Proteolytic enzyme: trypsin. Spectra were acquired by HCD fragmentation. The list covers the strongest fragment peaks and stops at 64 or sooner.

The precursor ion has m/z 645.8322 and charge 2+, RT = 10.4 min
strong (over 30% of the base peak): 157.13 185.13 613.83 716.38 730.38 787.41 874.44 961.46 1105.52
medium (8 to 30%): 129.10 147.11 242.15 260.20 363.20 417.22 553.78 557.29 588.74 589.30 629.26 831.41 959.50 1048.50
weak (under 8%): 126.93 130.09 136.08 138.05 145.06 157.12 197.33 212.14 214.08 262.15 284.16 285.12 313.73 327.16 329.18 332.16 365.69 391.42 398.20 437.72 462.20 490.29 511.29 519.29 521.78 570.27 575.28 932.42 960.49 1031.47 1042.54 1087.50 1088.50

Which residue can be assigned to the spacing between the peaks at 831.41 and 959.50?
The gap amounts to 128.09; the matching residue is lysine (K) at residue mass 128.09.

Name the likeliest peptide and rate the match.
IAM[+15.9949]KDPETELK
Certainty: very strong

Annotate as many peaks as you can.
y1-H2O 129.10
y1-NH3 130.09
y1 147.11
a2 157.13
b2 185.13
y2 260.20
b3 332.16
internal-AM[+15.9949]KD 462.20
y4 490.29
b5-CH4SO 511.29
y9-CH4SO++ 521.78
y9++ 553.78
y10-CH4SO++ 557.29
internal-PETEL 570.27
b5 575.28
y10++ 589.30
precursor-CH4SO++ 613.83
y6 716.38
y7 831.41
y8 959.50
b9 1031.47
y9-CH4SO 1042.54
Another precursor seems to contribute: AIGSSSGPNGVTSR (2+, m/z 645.33): b3 242.15, y2 262.15, b4 329.18, y3 363.20, y5 519.29, y7 730.38, y8 787.41, y9 874.44, y10 961.46, y11 1048.50, y12 1105.52